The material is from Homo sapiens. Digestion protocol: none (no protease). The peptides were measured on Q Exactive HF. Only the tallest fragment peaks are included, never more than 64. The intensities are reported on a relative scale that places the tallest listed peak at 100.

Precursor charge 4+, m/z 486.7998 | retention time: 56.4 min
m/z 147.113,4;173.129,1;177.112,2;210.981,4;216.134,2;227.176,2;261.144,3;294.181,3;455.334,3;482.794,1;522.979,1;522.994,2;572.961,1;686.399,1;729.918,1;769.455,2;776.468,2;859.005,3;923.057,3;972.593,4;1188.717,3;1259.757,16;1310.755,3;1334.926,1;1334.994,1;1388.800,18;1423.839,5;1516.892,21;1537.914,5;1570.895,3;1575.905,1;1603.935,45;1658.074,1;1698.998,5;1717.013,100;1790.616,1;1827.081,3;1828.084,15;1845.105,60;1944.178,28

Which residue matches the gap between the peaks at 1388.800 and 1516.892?
That is a gap of 128.092, so it matches lysine (K) (residue mass 128.095).

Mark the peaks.
1717.013 y14
1845.105 y15
1603.935 y13
1944.178 p
1516.892 y12
1388.800 y11
1259.757 y10
1828.084 y15-NH3
1698.998 y14-H2O
1537.914 b13
147.113 y1
972.593 p^2
859.005 y14^2
1827.081 y15-H2O
1188.717 y9
294.181 y2
923.057 y15^2
769.455 b13^2
776.468 y6
216.134 internal SK

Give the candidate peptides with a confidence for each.
VKLSKEAKQRLQQLFK (99%)

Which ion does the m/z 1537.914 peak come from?
The ion b13 gives the peak at m/z 1537.914; it corresponds to the first 13 residues (VKLSKEAKQRLQQ), charge 1+.

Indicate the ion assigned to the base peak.
At m/z 1717.013: y14, corresponding to the last 14 residues (LSKEAKQRLQQLFK), charge 1+.